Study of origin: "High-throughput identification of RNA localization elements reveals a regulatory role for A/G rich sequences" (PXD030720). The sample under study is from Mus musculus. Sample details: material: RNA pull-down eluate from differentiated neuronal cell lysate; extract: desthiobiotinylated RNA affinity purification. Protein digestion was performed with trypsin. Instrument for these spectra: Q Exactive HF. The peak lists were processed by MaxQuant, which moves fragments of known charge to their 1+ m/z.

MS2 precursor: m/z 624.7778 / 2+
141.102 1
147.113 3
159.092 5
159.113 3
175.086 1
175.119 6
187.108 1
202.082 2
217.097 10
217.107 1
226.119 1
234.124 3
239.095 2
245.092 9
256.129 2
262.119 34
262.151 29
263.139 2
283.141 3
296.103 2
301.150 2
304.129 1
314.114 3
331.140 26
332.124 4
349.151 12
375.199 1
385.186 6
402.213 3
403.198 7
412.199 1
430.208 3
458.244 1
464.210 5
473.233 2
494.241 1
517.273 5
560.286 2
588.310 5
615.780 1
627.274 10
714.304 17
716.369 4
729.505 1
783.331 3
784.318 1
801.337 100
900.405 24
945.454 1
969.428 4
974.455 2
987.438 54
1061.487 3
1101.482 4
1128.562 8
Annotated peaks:
- 175.119: y1+
- 262.151: y2+
- 464.210: y4+
- 627.274: y5+
- 714.304: y6+
- 801.337: y7+
- 900.405: y8+
- 987.438: y9+
- 1101.482: y10+
- 262.119: b2+
- 349.151: b3+
- 783.331: y7-H2O+
- 784.318: y7-NH3+
- 969.428: y9-H2O+
- 245.092: b2-NH3+
- 331.140: b3-H2O+
- 332.124: b3-NH3+
- 430.208: b4-H2O+
- 234.124: a2+
- 159.113: int(SV-CO)
- 187.108: int(SV)
- 202.082: int(NS)
- 283.141: int(NSV-H2O)
- 301.150: int(NSV)
Possible peptides:
1) FNSVSSYSDSR [99%]
Calculated monoisotopic mass: 1247.5418 Da
Bond coverage: 9 of 10
Protein: Nitric oxide synthase 1 (Nos1, Q9Z0J4)
Species: Mus musculus